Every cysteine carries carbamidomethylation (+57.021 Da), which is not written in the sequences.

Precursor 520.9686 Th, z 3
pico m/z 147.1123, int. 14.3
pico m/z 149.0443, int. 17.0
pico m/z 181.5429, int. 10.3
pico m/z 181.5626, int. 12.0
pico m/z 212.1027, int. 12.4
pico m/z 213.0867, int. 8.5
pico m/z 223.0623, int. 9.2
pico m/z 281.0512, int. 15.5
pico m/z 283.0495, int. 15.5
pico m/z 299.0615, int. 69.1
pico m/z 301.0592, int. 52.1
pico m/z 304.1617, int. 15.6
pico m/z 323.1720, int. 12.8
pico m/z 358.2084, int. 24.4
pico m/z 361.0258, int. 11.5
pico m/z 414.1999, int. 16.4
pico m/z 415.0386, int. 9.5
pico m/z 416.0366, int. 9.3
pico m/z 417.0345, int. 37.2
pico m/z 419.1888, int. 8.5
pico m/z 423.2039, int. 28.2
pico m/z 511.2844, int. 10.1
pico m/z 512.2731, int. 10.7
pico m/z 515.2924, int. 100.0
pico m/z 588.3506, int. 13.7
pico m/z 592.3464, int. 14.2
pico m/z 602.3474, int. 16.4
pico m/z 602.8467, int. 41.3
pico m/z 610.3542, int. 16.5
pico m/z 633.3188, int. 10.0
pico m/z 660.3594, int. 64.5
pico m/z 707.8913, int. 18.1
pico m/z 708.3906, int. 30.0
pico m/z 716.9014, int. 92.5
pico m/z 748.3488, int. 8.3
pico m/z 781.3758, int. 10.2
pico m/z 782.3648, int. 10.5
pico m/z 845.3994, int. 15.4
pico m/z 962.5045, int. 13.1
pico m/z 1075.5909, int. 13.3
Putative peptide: KLDFLRPFSVPNK (80%)
Observed mass: 1559.884 Da
Matched peaks:
147.11: y1
212.10: PN internal
358.21: y3
515.29: precursor-NH3^3+
602.35: b10^2+
602.85: y10^2+
660.36: y11^2+
707.89: b12^2+
708.39: y12-NH3^2+
716.90: y12^2+

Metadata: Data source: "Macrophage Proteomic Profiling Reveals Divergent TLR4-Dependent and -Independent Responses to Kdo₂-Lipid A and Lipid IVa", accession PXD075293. The specimen is from Mus musculus. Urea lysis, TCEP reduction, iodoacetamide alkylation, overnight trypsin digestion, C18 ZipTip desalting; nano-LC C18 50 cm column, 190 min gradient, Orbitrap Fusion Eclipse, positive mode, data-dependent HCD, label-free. Experimental condition: strain: immortalized bone-marrow-derived macrophages (iBMDM); material: cells; genotype: wild type; treatment: Pam3CSK4 priming then transfected Kdo2-lipid A (double stimulation); time: 6 h priming then 24 h transfection. The enzyme used for digestion was trypsin. The experiment used HCD for fragmentation.